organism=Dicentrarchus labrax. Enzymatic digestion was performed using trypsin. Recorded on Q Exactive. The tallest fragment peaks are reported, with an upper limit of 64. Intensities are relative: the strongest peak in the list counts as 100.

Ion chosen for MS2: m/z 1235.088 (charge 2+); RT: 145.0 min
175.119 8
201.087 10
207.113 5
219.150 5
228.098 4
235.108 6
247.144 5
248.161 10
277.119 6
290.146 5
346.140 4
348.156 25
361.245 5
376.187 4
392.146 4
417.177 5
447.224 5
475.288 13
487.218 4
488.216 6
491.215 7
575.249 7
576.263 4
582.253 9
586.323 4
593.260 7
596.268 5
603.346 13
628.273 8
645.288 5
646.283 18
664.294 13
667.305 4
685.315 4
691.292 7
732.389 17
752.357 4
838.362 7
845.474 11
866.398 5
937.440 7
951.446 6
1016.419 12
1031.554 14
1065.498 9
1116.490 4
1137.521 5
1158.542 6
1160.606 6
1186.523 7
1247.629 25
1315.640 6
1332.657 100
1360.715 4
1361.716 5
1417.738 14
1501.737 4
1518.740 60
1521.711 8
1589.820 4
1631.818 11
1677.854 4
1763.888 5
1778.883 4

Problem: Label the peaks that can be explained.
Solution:
m/z 175.119: y_1
m/z 290.146: y_2
m/z 582.253: y_4
m/z 752.357: y_6
m/z 866.398: y_7
m/z 937.440: y_8
m/z 1065.498: y_9
m/z 1332.657: y_12
m/z 1518.740: y_13
m/z 1631.818: y_14
m/z 1778.883: y_15
m/z 201.087: b_2
m/z 348.156: b_3
m/z 447.224: b_4
m/z 576.263: b_5
m/z 691.292: b_6
m/z 838.362: b_7
m/z 951.446: b_8
m/z 1137.521: b_9
m/z 664.294: y_5-NH3
m/z 1315.640: y_12-NH3
m/z 219.150: internal FV-CO
m/z 247.144: internal FV
m/z 277.119: internal EF
m/z 376.187: internal EFV
m/z 392.146: internal EDF
m/z 491.215: internal FVED

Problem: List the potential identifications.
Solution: AEFVEDFIWPAVQANAVYEDR 99%

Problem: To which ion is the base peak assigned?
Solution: Peak m/z 1332.657 -> y_12: the last 12 residues (PAVQANAVYEDR), charge 1+.

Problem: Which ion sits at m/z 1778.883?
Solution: At m/z 1778.883 the ion is y_15, which denotes the last 15 residues (FIWPAVQANAVYEDR), charge 1+.

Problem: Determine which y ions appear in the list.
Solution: y1, y2, y4, y6, y7, y8, y9, y12, y13, y14 and y15.